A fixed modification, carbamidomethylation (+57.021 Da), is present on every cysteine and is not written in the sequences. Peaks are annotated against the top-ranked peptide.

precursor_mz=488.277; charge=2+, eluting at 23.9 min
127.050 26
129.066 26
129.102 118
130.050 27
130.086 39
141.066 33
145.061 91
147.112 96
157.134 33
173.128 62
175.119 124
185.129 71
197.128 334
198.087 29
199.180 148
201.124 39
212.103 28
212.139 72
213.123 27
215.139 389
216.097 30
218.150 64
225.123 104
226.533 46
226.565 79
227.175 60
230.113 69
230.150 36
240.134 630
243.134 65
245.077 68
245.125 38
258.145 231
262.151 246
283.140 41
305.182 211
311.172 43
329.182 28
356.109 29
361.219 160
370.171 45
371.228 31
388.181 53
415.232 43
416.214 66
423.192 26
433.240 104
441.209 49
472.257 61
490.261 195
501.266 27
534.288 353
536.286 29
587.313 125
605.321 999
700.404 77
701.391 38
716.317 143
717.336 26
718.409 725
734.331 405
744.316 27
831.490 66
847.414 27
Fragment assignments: 147.112 (y1) | 218.150 (y2) | 305.182 (y3) | 433.240 (y4) | 534.288 (y5) | 605.321 (y6) | 718.409 (y7) | 831.490 (y8) | 145.061 (b2) | 258.145 (b3) | 371.228 (b4) | 129.102 (y1-H2O) | 130.086 (y1-NH3) | 201.124 (y2-NH3) | 415.232 (y4-H2O) | 416.214 (y4-NH3) | 587.313 (y6-H2O) | 700.404 (y7-H2O) | 127.050 (b2-H2O) | 240.134 (b3-H2O) | 230.150 (a3) | 157.134 (internal LA-CO) | 185.129 (internal LA) | 198.087 (internal QS-H2O) | 199.180 (internal IL-CO) | 212.103 (internal TQ-H2O) | 216.097 (internal QS) | 227.175 (internal IL) | 230.113 (internal TQ) | 388.181 (internal ATQS)
Rank 1: GSILATQSAK
Estimated probability: 0.99
Molecular formula: C41H74N12O15
Theoretical neutral mass: 974.5397 Da
Share of listed intensity explained: 60%
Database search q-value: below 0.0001
From protein: Uncharacterized protein (Ferpe_1343, H9UD27)
Position in protein: 469-478
Residues the ladder does not order: G1-S2

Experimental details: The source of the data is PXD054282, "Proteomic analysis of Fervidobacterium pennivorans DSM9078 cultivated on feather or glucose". The sample was sourced from Fervidobacterium pennivorans DSM 9078. Recorded for this sample: strain: DSM 9078; genome: CP003260. Proteins were cut into peptides with trypsin. Instrument: Orbitrap Exploris 480.